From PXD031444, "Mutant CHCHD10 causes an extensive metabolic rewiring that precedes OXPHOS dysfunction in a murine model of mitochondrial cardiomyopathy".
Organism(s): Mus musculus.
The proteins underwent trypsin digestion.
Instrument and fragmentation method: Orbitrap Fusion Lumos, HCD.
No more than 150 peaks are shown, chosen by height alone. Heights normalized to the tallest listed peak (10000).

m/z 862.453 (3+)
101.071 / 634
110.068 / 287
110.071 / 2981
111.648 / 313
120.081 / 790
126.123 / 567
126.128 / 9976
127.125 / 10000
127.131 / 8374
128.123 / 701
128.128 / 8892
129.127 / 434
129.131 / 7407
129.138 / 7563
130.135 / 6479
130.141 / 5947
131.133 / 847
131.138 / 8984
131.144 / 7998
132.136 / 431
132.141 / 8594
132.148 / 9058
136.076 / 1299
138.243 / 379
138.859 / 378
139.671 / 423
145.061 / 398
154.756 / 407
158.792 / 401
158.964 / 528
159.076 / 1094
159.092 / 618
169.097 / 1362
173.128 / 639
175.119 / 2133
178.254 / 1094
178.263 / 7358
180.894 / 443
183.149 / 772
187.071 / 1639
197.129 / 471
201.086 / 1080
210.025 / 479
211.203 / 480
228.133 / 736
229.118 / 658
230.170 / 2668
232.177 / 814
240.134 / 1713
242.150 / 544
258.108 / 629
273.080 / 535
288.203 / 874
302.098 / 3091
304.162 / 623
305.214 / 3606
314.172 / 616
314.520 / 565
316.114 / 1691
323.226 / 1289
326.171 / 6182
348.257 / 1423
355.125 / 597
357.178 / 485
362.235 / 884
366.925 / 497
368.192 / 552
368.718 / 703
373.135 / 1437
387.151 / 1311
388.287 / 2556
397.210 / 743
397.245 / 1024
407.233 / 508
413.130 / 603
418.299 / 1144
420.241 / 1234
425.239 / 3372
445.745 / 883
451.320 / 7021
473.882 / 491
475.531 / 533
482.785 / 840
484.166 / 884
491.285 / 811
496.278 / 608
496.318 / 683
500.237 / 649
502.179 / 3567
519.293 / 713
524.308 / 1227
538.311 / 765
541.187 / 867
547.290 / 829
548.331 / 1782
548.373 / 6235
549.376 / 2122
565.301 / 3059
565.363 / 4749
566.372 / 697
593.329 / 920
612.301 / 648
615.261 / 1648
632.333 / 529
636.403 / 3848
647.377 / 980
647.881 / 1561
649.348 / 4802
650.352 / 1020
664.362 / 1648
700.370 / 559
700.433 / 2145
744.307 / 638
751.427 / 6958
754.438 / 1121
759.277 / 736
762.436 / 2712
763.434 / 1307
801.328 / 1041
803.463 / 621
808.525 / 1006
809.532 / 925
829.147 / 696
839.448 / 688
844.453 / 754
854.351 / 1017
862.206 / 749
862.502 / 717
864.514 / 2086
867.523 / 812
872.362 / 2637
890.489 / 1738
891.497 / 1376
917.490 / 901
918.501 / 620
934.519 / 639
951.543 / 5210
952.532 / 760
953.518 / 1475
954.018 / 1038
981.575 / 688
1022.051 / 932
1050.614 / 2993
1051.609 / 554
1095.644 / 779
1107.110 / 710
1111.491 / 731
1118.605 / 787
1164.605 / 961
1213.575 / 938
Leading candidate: DADAEIEGAPAAPLDVVSLDANK[TMTpro]
Confidence in the match: highly likely
Modifications: a TMTpro tag on K23
Share of listed intensity explained: 63%
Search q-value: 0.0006
Species: Mus musculus
Neutral mass: 2584.337 Da
Order taken from the database: D1-A2, P10-A12, P13-V16
Fragment assignments: y1 451.320, y2 565.363, y3 636.403, y4 751.427, y5 864.514, y6 951.543, y7 1050.614, y19^2+ 1107.110, b2 187.071, b3 302.098, b4 373.135, b5 502.179, b6 615.261, b7 744.307, b8 801.328, b9 872.362, b12 1111.491, y2-NH3 548.331, y6-NH3 934.519, b4-H2O 355.125, b5-H2O 484.166, b9-H2O 854.351, a2 159.076, internal APA 240.134, internal ADA 258.108, internal AEI 314.172, internal DAE 316.114, internal PLD 326.171, internal ADAE 387.151, internal APLD 397.210, internal PLDV 425.239, internal PLDVV 524.308, internal PAAPLD 565.301, tag ion 305.214, reporter ion 126.123, reporter ion 126.128, reporter ion 127.125, reporter ion 127.131, reporter ion 128.123, reporter ion 128.128, reporter ion 129.127, reporter ion 129.131, reporter ion 129.138, reporter ion 130.135, reporter ion 130.141, reporter ion 131.133, reporter ion 131.138, reporter ion 131.144, reporter ion 132.136, reporter ion 132.141, reporter ion 132.148, y7 M+1 1051.609